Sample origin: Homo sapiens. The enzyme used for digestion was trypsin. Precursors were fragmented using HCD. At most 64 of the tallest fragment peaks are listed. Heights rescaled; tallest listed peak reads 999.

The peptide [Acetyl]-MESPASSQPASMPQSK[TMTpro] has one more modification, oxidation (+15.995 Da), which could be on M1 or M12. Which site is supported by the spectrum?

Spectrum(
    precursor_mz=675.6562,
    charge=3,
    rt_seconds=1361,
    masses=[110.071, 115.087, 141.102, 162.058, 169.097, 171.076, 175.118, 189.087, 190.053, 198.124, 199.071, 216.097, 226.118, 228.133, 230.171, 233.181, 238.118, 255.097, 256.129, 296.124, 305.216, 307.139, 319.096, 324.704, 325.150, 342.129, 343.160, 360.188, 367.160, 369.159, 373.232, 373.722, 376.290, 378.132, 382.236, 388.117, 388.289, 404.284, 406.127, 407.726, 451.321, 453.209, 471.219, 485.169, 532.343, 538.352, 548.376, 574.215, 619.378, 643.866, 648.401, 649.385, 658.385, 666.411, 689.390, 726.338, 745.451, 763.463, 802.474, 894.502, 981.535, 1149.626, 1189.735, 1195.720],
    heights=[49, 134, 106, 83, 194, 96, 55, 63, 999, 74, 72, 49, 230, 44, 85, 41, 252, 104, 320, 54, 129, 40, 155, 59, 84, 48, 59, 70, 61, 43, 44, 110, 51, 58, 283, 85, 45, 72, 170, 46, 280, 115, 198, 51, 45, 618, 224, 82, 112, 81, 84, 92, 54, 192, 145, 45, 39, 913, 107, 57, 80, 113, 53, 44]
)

The modification resides on M1; written in full, [Acetyl]-M[Oxidation]ESPASSQPASMPQSK[TMTpro]. Modification at M1 explains b1 at 190.053, b2 at 319.096 and b3 at 406.127; modification at M12 does not.

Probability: 0.99
Marked peaks: y1 +K[TMTpro] at 451.32 | y2 +S at 538.35 | y3 +Q at 666.41 | y4 +P at 763.46 | y4++ at 382.24 | y5 +M at 894.50 | y6 +S at 981.54 | y8 +PA at 1149.63 | b1 +[Acetyl]-M[Oxidation] at 190.05 | b2 +E at 319.10 | b3 +S at 406.13 | b5 +PA at 574.22 | y3-H2O at 648.40 | y3-NH3 at 649.39 | y3-H2O++ at 324.70 | y4-H2O at 745.45 | y4-H2O++ at 373.23 | y4-NH3++ at 373.72 | b2-CH4SO at 255.10 | b3-CH4SO at 342.13 | b3-H2O at 388.12 | b4-H2O at 485.17 | a1 at 162.06 | a3 at 378.13 | int PA-CO at 141.10 | int PA at 169.10 | int QP-CO at 198.12 | int SQ at 216.10 | int QP at 226.12 | int SPA-H2O at 238.12 | int SPA at 256.13 | int SPAS at 343.16 | int PASSQ at 471.22 | tag ion at 305.22